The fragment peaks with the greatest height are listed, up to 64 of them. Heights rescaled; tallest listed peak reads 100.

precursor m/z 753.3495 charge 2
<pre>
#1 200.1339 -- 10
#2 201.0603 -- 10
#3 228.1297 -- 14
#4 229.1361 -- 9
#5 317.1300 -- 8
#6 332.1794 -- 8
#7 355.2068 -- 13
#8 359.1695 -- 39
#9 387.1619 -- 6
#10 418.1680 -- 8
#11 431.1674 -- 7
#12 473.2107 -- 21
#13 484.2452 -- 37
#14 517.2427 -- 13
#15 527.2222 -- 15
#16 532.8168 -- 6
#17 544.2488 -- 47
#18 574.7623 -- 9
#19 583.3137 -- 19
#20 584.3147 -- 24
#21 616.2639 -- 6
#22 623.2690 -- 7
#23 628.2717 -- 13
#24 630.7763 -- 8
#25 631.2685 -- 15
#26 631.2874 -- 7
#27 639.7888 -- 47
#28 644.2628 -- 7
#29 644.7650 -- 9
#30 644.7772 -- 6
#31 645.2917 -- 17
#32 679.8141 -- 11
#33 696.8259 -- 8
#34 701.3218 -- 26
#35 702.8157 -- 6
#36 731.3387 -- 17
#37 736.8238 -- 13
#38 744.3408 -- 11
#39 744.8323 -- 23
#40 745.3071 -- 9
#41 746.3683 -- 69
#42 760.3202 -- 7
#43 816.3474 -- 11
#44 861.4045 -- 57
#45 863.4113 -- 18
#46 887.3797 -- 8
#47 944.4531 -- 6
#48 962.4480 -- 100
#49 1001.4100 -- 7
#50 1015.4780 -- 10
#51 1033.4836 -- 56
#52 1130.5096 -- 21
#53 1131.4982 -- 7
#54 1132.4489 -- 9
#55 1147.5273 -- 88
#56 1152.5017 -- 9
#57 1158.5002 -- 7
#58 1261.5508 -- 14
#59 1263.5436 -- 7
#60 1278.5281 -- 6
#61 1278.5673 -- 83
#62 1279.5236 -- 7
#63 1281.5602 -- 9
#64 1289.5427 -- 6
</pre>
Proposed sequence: NIMNATDYVEHAK [99%]
Mods: none
Molecular formula: C64H100N18O22S
Monoisotopic mass: 1504.6980 Da
Precursor mass error: -9.0 ppm
Share of listed intensity explained: 73%
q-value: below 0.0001
Observed mass: 1504.684 Da
Annotated peaks:
<pre>
#1 200.1339 -- 10 a2
#2 201.0603 -- 10 none
#3 228.1297 -- 14 b2
#4 229.1361 -- 9 none
#5 317.1300 -- 8 none
#6 332.1794 -- 8 none
#7 355.2068 -- 13 y3
#8 359.1695 -- 39 b3
#9 387.1619 -- 6 none
#10 418.1680 -- 8 internal-MNAT
#11 431.1674 -- 7 none
#12 473.2107 -- 21 b4
#13 484.2452 -- 37 y4
#14 517.2427 -- 13 y9 2+
#15 527.2222 -- 15 b5-NH3
#16 532.8168 -- 6 none
#17 544.2488 -- 47 b5
#18 574.7623 -- 9 none
#19 583.3137 -- 19 y5
#20 584.3147 -- 24 none
#21 616.2639 -- 6 none
#22 623.2690 -- 7 none
#23 628.2717 -- 13 b6-NH3
#24 630.7763 -- 8 y11-H2O 2+
#25 631.2685 -- 15 y11-NH3 2+
#26 631.2874 -- 7 none
#27 639.7888 -- 47 y11 2+
#28 644.2628 -- 7 none
#29 644.7650 -- 9 none
#30 644.7772 -- 6 b11 2+
#31 645.2917 -- 17 b6
#32 679.8141 -- 11 none
#33 696.8259 -- 8 none
#34 701.3218 -- 26 none
#35 702.8157 -- 6 none
#36 731.3387 -- 17 none
#37 736.8238 -- 13 none
#38 744.3408 -- 11 p-H2O 2+
#39 744.8323 -- 23 p-NH3 2+
#40 745.3071 -- 9 none
#41 746.3683 -- 69 y6
#42 760.3202 -- 7 b7
#43 816.3474 -- 11 none
#44 861.4045 -- 57 y7
#45 863.4113 -- 18 none
#46 887.3797 -- 8 none
#47 944.4531 -- 6 none
#48 962.4480 -- 100 y8
#49 1001.4100 -- 7 none
#50 1015.4780 -- 10 y9-H2O
#51 1033.4836 -- 56 y9
#52 1130.5096 -- 21 y10-NH3
#53 1131.4982 -- 7 none
#54 1132.4489 -- 9 none
#55 1147.5273 -- 88 y10
#56 1152.5017 -- 9 none
#57 1158.5002 -- 7 none
#58 1261.5508 -- 14 y11-NH3
#59 1263.5436 -- 7 none
#60 1278.5281 -- 6 none
#61 1278.5673 -- 83 y11
#62 1279.5236 -- 7 none
#63 1281.5602 -- 9 none
#64 1289.5427 -- 6 none
</pre>

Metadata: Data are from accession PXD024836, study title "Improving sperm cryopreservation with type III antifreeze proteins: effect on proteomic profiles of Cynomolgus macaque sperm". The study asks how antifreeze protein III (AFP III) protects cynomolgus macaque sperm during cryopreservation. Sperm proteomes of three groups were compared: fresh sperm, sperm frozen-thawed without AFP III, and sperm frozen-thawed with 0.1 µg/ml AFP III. Conditions of this sample: organism: Macaca fascicularis; material: sperm. Proteins were digested with trypsin. Acquired on timsTOF Pro.